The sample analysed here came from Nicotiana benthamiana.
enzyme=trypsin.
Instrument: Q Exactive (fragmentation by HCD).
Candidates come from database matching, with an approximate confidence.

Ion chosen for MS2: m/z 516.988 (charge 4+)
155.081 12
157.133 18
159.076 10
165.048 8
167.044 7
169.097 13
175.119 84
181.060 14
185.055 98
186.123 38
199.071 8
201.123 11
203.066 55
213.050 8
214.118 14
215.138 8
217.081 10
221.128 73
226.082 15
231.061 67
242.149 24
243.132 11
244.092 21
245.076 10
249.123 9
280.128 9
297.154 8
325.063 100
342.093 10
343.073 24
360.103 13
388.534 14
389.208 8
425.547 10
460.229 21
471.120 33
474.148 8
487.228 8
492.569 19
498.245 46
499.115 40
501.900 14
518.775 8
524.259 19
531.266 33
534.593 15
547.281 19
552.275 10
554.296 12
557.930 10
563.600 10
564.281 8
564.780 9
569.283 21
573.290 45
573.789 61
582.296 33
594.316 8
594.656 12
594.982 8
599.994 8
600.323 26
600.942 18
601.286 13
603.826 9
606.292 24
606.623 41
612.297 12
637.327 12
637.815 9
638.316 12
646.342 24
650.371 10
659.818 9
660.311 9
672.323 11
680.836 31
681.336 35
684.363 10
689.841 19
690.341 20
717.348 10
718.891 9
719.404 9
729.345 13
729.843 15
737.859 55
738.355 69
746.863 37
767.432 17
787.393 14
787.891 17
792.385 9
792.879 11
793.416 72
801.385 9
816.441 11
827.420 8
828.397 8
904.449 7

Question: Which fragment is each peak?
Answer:
175.119	y1
203.066	a2
213.050	b2-H2O
231.061	b2
342.093	b3-H2O
360.103	b3
388.534	y8(3+)
474.148	b4
498.245	y11(3+)
531.266	y12(3+)
569.283	y13(3+)
573.290	y8-H2O(2+)
573.789	y8-NH3(2+)
582.296	y8(2+)
612.297	y14(3+)
637.327	y9-H2O(2+)
637.815	y9-NH3(2+)
638.316	y9-NH3(2+) M+1
680.836	y10-H2O(2+)
681.336	y10-H2O(2+) M+1
689.841	y10(2+)
690.341	y10(2+) M+1
737.859	y11-H2O(2+)
738.355	y11-NH3(2+)
746.863	y11(2+)
787.393	y12-H2O(2+)
787.891	y12-NH3(2+)

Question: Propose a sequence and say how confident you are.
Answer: DDENVNSQPFMRWRDR
Est. probability: 0.99

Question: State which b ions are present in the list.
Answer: b2, b3 and b4.